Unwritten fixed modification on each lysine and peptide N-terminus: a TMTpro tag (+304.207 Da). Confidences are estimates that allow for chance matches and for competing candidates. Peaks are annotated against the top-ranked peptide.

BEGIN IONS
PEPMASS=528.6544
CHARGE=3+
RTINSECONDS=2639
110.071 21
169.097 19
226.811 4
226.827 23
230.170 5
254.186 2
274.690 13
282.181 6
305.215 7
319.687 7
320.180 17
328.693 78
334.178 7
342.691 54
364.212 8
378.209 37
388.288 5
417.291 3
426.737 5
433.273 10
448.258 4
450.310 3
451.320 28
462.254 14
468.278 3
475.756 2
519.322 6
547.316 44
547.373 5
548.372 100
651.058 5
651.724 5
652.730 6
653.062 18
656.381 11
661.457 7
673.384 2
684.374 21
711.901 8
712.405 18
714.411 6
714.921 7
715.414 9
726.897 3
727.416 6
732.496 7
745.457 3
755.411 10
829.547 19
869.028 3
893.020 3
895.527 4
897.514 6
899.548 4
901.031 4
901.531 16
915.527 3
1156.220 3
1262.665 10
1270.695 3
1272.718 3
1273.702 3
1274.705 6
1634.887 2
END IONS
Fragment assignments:
451.320  y1 +K
548.372  y2 +P
274.690  y2++
661.457  y3 +L
732.496  y4 +A
829.547  y5 +P
519.322  y7++ +HA
433.273  b1 +Q
547.316  b2 +N
684.374  b3 +H
342.691  b3++
755.411  b4 +A
378.209  b4++
426.737  b5++ +P
462.254  b6++ +A
334.178  b3-NH3++
656.381  a3
727.416  a4
169.097  internal AP
282.181  internal PAL
110.071  Imm-H
305.215  intact tag
ID: QNHAPALPK
P(correct): 99%
Monoisotopic mass: 1582.9441 Da
Error: -1.7 ppm
Residues the ladder does not order: none

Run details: enzyme=trypsin. Source instrument: Orbitrap Fusion Lumos.